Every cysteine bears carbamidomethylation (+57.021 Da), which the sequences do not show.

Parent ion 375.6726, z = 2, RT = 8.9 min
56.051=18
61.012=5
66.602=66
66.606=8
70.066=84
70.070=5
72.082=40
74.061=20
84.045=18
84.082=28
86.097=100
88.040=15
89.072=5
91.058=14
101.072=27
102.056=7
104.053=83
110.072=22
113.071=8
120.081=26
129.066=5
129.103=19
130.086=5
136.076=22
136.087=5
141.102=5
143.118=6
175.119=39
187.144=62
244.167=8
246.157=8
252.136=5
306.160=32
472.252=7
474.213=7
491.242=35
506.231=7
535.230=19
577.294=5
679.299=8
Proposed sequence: AGMNMAR (0.98)
Chemical formula: C28H51N11O9S2
Theoretical neutral mass: 749.3313 Da
Precursor error: -0.8 ppm
Matched intensity: 23%
Measured neutral mass: 749.331 Da
Annotated peaks: 175.119 = y1 | 246.157 = y2 | 491.242 = y4 | 679.299 = y6 | 129.066 = b2 | 474.213 = y4-NH3 | 101.072 = a2 | 104.053 = imm M

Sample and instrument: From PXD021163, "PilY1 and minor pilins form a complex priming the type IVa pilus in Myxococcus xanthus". Derived from Myxococcus xanthus DK 1622. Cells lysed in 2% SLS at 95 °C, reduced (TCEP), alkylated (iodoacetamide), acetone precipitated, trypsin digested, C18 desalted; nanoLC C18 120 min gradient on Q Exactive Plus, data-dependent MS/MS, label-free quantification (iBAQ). Conditions of this sample: strain: DK1622 derivative. Protein digestion was performed with trypsin.